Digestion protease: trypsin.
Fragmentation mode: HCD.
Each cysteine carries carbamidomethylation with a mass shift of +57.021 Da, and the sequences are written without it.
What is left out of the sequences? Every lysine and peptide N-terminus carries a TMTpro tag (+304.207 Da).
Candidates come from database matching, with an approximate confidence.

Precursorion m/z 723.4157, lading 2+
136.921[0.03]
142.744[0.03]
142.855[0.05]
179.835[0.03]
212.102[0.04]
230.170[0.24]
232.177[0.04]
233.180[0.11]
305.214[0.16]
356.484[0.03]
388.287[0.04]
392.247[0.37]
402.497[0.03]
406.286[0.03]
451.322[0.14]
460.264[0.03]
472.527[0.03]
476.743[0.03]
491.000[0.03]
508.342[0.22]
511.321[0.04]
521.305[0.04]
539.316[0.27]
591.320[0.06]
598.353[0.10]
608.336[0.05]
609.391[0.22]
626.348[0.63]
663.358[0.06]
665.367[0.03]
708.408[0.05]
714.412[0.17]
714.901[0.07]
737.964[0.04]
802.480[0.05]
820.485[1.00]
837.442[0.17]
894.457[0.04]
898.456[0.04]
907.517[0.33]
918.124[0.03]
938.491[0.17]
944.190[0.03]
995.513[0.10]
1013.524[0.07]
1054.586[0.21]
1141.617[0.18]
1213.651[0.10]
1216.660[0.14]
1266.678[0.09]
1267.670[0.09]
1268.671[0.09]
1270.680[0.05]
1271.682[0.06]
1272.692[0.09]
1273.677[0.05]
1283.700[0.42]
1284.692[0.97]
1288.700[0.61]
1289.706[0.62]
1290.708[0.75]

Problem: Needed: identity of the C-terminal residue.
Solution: K (lysine).

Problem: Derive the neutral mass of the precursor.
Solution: 1444.817 Da, which is the difference m/z − 1.00728 multiplied by 2.

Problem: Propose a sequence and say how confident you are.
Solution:
  SFSPNTGK	0.99

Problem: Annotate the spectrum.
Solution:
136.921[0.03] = unassigned
142.744[0.03] = unassigned
142.855[0.05] = unassigned
179.835[0.03] = unassigned
212.102[0.04] = int. PN
230.170[0.24] = unassigned
232.177[0.04] = unassigned
233.180[0.11] = unassigned
305.214[0.16] = whole tag
356.484[0.03] = unassigned
388.287[0.04] = unassigned
392.247[0.37] = b1
402.497[0.03] = unassigned
406.286[0.03] = unassigned
451.322[0.14] = y1
460.264[0.03] = unassigned
472.527[0.03] = unassigned
476.743[0.03] = unassigned
491.000[0.03] = unassigned
508.342[0.22] = y2
511.321[0.04] = a2
521.305[0.04] = b2-H2O
539.316[0.27] = b2
591.320[0.06] = unassigned
598.353[0.10] = a3
608.336[0.05] = b3-H2O
609.391[0.22] = y3
626.348[0.63] = b3
663.358[0.06] = unassigned
665.367[0.03] = unassigned
708.408[0.05] = unassigned
714.412[0.17] = precursor-H2O++
714.901[0.07] = precursor-NH3++
737.964[0.04] = unassigned
802.480[0.05] = y5-H2O
820.485[1.00] = y5
837.442[0.17] = b5
894.457[0.04] = unassigned
898.456[0.04] = unassigned
907.517[0.33] = y6
918.124[0.03] = unassigned
938.491[0.17] = b6
944.190[0.03] = unassigned
995.513[0.10] = b7
1013.524[0.07] = unassigned
1054.586[0.21] = y7
1141.617[0.18] = unassigned
1213.651[0.10] = unassigned
1216.660[0.14] = unassigned
1266.678[0.09] = unassigned
1267.670[0.09] = unassigned
1268.671[0.09] = unassigned
1270.680[0.05] = unassigned
1271.682[0.06] = unassigned
1272.692[0.09] = unassigned
1273.677[0.05] = unassigned
1283.700[0.42] = unassigned
1284.692[0.97] = unassigned
1288.700[0.61] = unassigned
1289.706[0.62] = unassigned
1290.708[0.75] = unassigned